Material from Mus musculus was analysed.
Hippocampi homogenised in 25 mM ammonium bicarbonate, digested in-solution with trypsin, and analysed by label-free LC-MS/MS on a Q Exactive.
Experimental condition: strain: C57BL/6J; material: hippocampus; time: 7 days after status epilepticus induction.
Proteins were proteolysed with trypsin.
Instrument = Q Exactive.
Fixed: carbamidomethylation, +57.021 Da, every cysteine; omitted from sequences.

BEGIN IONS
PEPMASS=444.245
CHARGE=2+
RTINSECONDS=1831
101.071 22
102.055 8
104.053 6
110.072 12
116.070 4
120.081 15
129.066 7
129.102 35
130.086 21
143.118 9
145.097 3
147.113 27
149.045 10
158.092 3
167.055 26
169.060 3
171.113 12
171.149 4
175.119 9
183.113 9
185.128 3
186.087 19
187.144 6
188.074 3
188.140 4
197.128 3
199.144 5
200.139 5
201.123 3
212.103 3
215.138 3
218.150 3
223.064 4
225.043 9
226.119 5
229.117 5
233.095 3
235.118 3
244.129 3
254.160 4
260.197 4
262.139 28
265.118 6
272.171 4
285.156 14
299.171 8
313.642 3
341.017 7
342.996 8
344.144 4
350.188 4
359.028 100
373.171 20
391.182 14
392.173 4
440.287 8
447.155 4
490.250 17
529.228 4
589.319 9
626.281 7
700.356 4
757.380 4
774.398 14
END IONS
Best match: LGQVVEDK (very strong, 99%)
Mods: none; Matched intensity: 42%; Measured neutral mass: 886.475 Da; Residues whose order the peaks leave open: none
Peaks accounted for:
147.113 → y1
262.139 → y2
391.182 → y3
490.250 → y4
589.319 → y5
774.398 → y7
171.113 → b2
299.171 → b3
129.102 → y1-H2O
130.086 → y1-NH3
244.129 → y2-H2O
373.171 → y3-H2O
700.356 → y6-NH3
350.188 → y6-H2O++
143.118 → a2
285.156 → GQV internal
344.144 → VED internal
101.071 → imm. Q
102.055 → imm. E